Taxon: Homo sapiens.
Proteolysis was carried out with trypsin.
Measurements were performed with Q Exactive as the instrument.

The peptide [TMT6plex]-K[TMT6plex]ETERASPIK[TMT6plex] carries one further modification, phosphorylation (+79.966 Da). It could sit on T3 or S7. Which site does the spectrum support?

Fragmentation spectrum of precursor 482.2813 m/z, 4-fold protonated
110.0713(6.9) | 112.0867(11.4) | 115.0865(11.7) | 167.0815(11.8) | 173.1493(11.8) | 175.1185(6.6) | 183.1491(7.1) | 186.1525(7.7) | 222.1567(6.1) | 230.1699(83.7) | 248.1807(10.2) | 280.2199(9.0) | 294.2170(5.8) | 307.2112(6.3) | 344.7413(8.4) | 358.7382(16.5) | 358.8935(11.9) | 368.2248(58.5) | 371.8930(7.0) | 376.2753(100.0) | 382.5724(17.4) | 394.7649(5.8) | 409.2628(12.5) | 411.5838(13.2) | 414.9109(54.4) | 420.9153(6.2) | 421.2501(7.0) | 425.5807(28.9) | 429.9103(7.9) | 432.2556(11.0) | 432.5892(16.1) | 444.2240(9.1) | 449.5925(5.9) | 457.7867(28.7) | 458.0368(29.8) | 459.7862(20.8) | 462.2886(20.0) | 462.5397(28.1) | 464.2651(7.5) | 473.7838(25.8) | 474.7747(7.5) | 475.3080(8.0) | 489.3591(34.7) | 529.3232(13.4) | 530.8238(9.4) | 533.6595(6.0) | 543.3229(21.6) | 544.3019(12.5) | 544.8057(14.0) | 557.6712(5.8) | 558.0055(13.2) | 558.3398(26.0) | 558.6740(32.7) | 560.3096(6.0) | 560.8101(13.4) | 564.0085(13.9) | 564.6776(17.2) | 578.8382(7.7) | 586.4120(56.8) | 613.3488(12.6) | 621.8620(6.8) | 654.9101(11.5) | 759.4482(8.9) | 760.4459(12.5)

b5^3 at 368.2248, b3^2 at 409.2628 and b4^2 at 473.7838: consistent with S7, not with T3. The modification is located at S7, i.e. [TMT6plex]-K[TMT6plex]ETERAS[Phospho]PIK[TMT6plex].

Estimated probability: 0.99
Peaks accounted for: {"y1": 376.2753, "tag ion": 230.1699, "b5^3": 368.2248, "y3": 586.4120, "y2": 489.3591, "parent-98^4 13C": 458.0368, "parent-98^4": 457.7867, "b4^2": 473.7838, "b5-17^2": 543.3229, "b2^2": 358.7382, "b3^2": 409.2628, "Imm-R-17": 112.0867, "b6-17^2": 578.8382, "b7-98^2": 621.8620, "b1^2": 294.2170}